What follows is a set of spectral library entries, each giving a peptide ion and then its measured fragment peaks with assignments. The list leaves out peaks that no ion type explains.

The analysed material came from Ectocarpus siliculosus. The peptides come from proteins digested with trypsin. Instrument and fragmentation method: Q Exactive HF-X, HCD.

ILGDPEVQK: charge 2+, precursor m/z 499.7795
70.066/16 P immonium;
72.082/26 V immonium;
84.045/4 E-H2O immonium;
84.082/10 K-NH3 immonium;
86.097/100 L/I immonium;
88.040/3 D immonium;
101.072/4 Q immonium;
102.056/5 E immonium;
129.103/22 y1-H2O;
130.087/7 y1-NH3;
143.118/4 internal LG-CO;
147.113/14 y1;
171.112/2 internal LG;
199.181/46 a2;
200.139/5 internal VQ-CO;
201.124/14 internal EV-CO;
211.108/3 internal EV-H2O;
227.104/3 internal PE;
227.176/13 b2;
228.135/6 internal VQ;
229.118/6 internal EV;
257.163/3 y2-H2O;
258.145/4 y2-NH3;
275.172/7 y2;
286.140/3 internal LGD;
326.172/3 internal PEV;
374.241/5 y3;
503.281/4 y4;
600.336/31 y5;
772.386/19 y7;
885.465/6 y8
How sure: firm, 99%

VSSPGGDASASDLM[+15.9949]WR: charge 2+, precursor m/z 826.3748
155.082/12 internal PG;
157.097/10 internal SP-CO;
169.098/12 b2-H2O;
175.119/23 y1;
185.092/10 internal SP;
187.108/7 b2;
212.102/7 internal PGG;
256.128/15 b3-H2O;
327.130/29 internal PGGD;
361.200/6 y2;
398.165/11 internal PGGDA;
485.197/7 internal PGGDAS;
508.237/6 y3;
621.319/12 y4;
657.808/23 y13-CH4SO++;
680.803/9 y13-H2O++;
689.807/100 y13++;
701.324/8 y14-CH4SO++;
724.317/11 y14-H2O++;
733.323/24 y14++;
736.338/7 y5;
817.376/5 p-H2O++;
823.377/21 y6;
830.421/8 y7-CH4SO;
894.414/19 y7;
917.448/16 y8-CH4SO;
981.445/29 y8;
988.488/9 y9-CH4SO;
1052.483/19 y9;
1167.509/10 y10;
1217.559/7 y12-CH4SO;
1224.536/11 y11;
1281.555/14 y12;
1378.610/8 y13
How sure: firm, 99%

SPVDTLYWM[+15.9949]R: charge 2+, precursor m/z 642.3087
136.076/24 Y immonium;
157.097/95 a2;
169.134/39 internal PV-CO;
175.119/24 y1;
185.092/100 b2;
187.144/6 internal TL-CO;
197.129/23 internal PV;
215.102/6 internal VD;
215.139/5 internal TL;
266.150/15 b3-H2O;
284.159/26 b3;
312.155/31 internal PVD;
322.153/7 y2;
399.188/26 b4;
413.204/7 internal PVDT;
444.236/13 y3-CH4SO;
482.224/10 b5-H2O;
500.235/9 b5;
508.232/20 y3;
566.793/9 y9-CH4SO++;
595.309/6 b6-H2O;
598.792/14 y9++;
607.299/28 y4-CH4SO;
671.297/36 y4;
720.383/16 y5-CH4SO;
784.381/19 y5;
821.431/28 y6-CH4SO;
885.428/25 y6;
936.458/62 y7-CH4SO;
982.446/6 y7-H2O;
1000.456/51 y7;
1035.527/25 y8-CH4SO;
1099.525/19 y8
How sure: firm, 99%